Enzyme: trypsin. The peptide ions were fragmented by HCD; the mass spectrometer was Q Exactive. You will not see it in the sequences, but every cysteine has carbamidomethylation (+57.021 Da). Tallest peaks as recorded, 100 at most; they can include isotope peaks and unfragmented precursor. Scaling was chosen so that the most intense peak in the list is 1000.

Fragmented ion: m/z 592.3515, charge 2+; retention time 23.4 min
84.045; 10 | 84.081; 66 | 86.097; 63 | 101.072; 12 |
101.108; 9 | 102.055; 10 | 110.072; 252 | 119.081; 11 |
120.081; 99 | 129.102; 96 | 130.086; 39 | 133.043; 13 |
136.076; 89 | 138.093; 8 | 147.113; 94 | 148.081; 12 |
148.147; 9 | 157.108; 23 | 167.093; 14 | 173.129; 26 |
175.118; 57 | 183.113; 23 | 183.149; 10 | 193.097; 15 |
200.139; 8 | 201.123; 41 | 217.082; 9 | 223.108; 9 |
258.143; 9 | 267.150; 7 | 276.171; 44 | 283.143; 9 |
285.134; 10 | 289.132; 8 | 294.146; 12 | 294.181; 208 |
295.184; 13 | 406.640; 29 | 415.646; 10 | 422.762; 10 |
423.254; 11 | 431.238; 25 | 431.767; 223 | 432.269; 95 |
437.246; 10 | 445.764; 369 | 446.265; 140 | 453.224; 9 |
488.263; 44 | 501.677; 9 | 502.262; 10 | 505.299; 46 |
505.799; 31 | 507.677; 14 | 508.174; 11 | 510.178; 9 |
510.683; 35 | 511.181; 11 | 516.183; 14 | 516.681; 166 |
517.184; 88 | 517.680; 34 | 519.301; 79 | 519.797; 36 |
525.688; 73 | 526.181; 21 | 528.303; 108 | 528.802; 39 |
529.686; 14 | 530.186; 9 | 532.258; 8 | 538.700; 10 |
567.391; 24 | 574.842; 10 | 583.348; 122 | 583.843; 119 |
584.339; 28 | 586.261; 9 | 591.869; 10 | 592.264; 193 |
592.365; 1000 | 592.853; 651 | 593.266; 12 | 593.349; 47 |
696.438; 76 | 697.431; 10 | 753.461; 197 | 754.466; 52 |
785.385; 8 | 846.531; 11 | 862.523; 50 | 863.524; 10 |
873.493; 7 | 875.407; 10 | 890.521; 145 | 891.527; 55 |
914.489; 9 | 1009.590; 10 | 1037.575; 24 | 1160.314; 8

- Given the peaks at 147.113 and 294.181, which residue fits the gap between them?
  A difference of 147.068 is observed; it matches phenylalanine (F), residue mass 147.068.

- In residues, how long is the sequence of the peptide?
  10 residues.

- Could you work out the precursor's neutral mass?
  Multiplying (m/z − 1.00728) by 2 gives a neutral mass of 1182.688 Da.

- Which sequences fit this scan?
  1. RIIALEGHFK (high)

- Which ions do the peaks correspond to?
  84.05 (imm E-H2O); 84.08 (imm K-NH3); 86.10 (imm L/I); 101.11 (imm K); 102.06 (imm E); 110.07 (imm H); 120.08 (imm F); 129.10 (y1-H2O); 130.09 (y1-NH3); 147.11 (y1); 276.17 (y2-H2O); 285.13 (int HF); 294.18 (y2); 295.18 (y2 iso1); 431.24 (y3); 437.25 (b8-NH3++); 445.76 (b8++); 446.27 (b8++ iso1); 488.26 (y4); 505.30 (y9-H2O++); 505.80 (y9-H2O++ iso1); 519.30 (b9++); 567.39 (b5); 583.35 (prec-H2O++); 696.44 (b6); 753.46 (b7); 754.47 (b7 iso1); 862.52 (a8); 863.52 (a8 iso1); 873.49 (b8-NH3); 890.52 (b8); 891.53 (b8 iso1); 1009.59 (y9-H2O); 1037.58 (b9)

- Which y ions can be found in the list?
  y1, y2, y3 and y4.